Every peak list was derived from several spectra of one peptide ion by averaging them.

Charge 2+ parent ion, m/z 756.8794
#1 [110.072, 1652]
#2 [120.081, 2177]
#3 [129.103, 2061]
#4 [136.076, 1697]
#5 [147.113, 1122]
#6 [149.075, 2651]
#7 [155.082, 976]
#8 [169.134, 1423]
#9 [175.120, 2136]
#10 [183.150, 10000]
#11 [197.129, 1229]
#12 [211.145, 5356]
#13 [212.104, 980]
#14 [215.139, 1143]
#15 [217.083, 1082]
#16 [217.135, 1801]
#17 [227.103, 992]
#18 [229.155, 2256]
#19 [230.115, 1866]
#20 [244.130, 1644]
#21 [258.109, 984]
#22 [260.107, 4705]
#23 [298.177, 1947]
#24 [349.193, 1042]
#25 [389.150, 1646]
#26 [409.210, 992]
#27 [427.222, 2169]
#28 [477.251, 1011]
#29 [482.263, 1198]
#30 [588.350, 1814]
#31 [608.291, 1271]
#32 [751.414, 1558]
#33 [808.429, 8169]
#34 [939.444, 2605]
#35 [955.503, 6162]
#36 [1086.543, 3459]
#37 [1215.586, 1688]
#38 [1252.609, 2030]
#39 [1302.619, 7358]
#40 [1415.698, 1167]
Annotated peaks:
ion	m/z
a_2	183.150
y_7	808.429
y_11	1302.619
y_8	955.503
b_2	211.145
y_9	1086.543
immonium F	120.081
b_4	427.222
y_1	175.120
b_3	298.177
int(TQ)	230.115
y_5	588.350
immonium Y	136.076
y_10	1215.586
y_6	751.414
y_10²⁺	608.291
y_12	1415.698
int(SE)	217.083
b_4-H2O	409.210
int(TQ-H2O)	212.104
Putative peptide: PLSEMFGYATQLR
Estimated confidence: very strong, 99%
Also possible: none in contention
Mods: none
Chemical formula: C68H105N17O20S
Share of listed intensity explained: 65%
Source protein: Elongation factor G (fusA, P0A6M8)
Residues: 659-671
Organism: Escherichia coli

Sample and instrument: Sample species: Escherichia coli. Fragmentation was done with HCD.